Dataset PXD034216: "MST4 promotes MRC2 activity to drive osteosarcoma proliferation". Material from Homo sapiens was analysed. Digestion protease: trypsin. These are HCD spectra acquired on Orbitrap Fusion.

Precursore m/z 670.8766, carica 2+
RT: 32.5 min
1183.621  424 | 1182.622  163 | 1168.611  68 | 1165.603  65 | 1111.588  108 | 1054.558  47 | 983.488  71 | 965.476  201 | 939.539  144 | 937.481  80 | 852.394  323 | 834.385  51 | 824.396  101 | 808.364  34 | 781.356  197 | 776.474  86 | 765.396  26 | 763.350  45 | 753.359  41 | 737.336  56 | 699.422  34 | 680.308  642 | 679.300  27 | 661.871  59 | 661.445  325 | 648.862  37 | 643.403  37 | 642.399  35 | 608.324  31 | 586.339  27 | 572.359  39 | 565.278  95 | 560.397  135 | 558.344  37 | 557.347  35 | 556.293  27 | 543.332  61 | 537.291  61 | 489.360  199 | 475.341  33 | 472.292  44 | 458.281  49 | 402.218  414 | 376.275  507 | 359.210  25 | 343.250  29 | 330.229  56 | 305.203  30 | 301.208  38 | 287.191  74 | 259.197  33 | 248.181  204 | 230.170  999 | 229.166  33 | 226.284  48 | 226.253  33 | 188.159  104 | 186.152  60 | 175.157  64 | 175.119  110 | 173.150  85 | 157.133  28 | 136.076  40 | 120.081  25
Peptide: [+229.1629]-GDYDTALK[+229.1629] (prob. 99%)
Modifications: a TMT 6/10/11-plex tag on the N-terminus and a TMT 6/10/11-plex tag on K8
Theoretical neutral mass: 1339.7389 Da
Precursor mass error: -0.2 ppm
Backbone bonds with an ion: 7 of 7
Organism: Homo sapiens
Precursor neutral mass: 1339.739 Da
Order taken from the database: none
Explained peaks: 136.076 (Y immonium), 230.170 (cleaved tag), 259.197 (a1), 287.191 (b1), 376.275 (y1), 402.218 (b2), 489.360 (y2), 537.291 (a3), 560.397 (y3), 565.278 (b3), 661.445 (y4), 661.871 (p-H2O²⁺), 680.308 (b4), 753.359 (a5), 763.350 (b5-H2O), 776.474 (y5), 781.356 (b5), 824.396 (a6), 834.385 (b6-H2O), 852.394 (b6), 937.481 (a7), 939.539 (y6), 965.476 (b7), 1054.558 (y7)